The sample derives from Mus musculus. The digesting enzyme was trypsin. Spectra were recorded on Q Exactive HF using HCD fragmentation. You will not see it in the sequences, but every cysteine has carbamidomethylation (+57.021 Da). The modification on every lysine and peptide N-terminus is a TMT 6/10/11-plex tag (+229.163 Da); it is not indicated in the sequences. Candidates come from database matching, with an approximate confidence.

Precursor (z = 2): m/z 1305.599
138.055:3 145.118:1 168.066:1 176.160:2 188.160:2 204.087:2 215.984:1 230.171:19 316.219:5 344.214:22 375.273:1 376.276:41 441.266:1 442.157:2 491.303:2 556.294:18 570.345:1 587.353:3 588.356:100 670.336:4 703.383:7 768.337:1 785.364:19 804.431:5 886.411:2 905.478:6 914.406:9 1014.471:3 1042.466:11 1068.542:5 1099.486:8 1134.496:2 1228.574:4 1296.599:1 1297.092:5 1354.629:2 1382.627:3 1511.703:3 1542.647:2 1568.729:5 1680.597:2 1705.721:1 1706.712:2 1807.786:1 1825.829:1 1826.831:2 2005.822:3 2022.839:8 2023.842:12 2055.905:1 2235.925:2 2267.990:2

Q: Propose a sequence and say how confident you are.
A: NPDNDEQGPWCYTTDPDK 99%

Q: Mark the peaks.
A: 230.171 tag ion; 316.219 a1+; 344.214 b1+; 376.276 y1+; 441.266 b2+; 442.157 int(PDND); 491.303 y2+; 556.294 b3+; 570.345 y3-H2O+; 588.356 y3+; 670.336 b4+; 703.383 y4+; 768.337 b5-NH3+; 785.364 b5+; 804.431 y5+; 886.411 a6+; 905.478 y6+; 914.406 b6+; 1014.471 a7+; 1042.466 b7+; 1068.542 y7+; 1099.486 b8+; 1228.574 y8+; 1296.599 prec-H2O++; 1297.092 prec-NH3++; 1354.629 a10+; 1382.627 b10+; 1511.703 y10+; 1542.647 b11+; 1568.729 y11+; 1705.721 b12+; 1706.712 b12+ iso1; 1825.829 y13+; 1826.831 y13+ iso1; 2005.822 b15-NH3+; 2022.839 b15+; 2023.842 b15+ iso1

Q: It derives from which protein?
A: Plasminogen (Plg, P20918), residues 154 to 171.

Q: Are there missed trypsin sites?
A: The peptide contains none.

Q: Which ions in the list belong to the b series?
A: b1, b2, b3, b4, b5, b6, b7, b8, b10, b11, b12 and b15.

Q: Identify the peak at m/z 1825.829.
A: The annotation at m/z 1825.829 is y13+, which stands for the last 13 residues (EQGPWCYTTDPDK), charge 1+.